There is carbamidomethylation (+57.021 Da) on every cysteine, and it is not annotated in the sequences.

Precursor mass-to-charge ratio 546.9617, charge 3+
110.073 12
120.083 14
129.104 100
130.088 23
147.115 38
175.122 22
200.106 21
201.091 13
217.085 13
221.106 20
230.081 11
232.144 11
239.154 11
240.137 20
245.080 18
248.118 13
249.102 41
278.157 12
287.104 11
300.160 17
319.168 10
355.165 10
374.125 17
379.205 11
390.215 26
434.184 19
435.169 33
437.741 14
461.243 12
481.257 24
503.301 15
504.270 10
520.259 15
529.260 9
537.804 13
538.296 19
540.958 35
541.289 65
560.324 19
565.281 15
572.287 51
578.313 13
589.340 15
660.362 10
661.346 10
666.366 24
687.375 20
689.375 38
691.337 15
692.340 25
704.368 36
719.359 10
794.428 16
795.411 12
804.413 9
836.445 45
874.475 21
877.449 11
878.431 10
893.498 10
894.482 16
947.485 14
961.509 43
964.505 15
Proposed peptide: QHADLISGIDKENAK (firm)
Modifications: none | Molecular formula: C69H115N21O25 | Theoretical neutral mass: 1637.8373 Da | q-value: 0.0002 | Stretches of unproven order: Q1-H2, A3-L5, G8-I9, E12-A14
Ion assignments: [(147.115, "y1"), (461.243, "y4"), (589.340, "y5"), (704.368, "y6"), (874.475, "y8"), (437.741, "y8^2"), (961.509, "y9"), (481.257, "y9^2"), (537.804, "y10^2"), (687.375, "y13^2"), (565.281, "b5"), (129.104, "y1-H2O"), (130.088, "y1-NH3"), (248.118, "b2-H2O"), (249.102, "b2-NH3"), (434.184, "b4-H2O"), (435.169, "b4-NH3"), (660.362, "b6-H2O"), (661.346, "b6-NH3"), (804.413, "b8-H2O"), (540.958, "p-H2O^3"), (541.289, "p-NH3^3"), (300.160, "internal-ADL"), (110.073, "H immonium")]
Likely co-fragmented peptide: KQFPNVTMK [z=2] - y2 278.157, y3 379.205, y6 689.375, y7 836.445, y8 964.505

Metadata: Conditions of this sample: material: bacterial cells; medium: meat simulation medium; time: exponential growth phase. Enzyme: trypsin. Instrument: Q Exactive HF-X; fragmentation: HCD.